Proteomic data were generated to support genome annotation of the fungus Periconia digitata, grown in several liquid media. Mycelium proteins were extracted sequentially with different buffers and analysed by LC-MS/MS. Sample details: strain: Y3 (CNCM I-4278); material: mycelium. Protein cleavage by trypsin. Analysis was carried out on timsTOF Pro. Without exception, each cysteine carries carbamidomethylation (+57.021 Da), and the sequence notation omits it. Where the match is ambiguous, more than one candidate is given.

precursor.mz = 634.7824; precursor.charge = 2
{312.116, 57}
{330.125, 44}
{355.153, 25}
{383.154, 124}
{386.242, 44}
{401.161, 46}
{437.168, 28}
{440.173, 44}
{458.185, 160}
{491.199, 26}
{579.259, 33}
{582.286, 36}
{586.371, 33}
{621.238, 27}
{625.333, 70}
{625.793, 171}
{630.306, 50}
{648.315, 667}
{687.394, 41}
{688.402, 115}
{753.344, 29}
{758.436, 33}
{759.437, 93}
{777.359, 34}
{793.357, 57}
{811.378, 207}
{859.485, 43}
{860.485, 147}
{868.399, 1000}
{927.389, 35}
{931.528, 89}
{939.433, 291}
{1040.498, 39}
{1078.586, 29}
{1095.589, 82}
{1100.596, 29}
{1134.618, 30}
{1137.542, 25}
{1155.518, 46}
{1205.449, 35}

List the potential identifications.
(+42.01)-ADTAGYPTDTSK
Confidence: 0.99
Lower-ranked matches: -

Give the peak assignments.
312.116 is b3-18, 330.125 is b3, 383.154 is b4-18, 401.161 is b4, 440.173 is b5-18, 458.185 is b5, 621.238 is b6, 630.306 is y6-18, 648.315 is y6, 793.357 is y7-18, 811.378 is y7, 868.399 is y8, 939.433 is y9, 1040.498 is y10, 1155.518 is y11

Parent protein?
BHLH domain-containing protein (PDIGIT_LOCUS4162, A0A9W4U7X9), residues 2 to 13.

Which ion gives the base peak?
m/z: 868.399 | Ion: y8 | Description: the last 8 residues (GYPTDTSK), charge 1+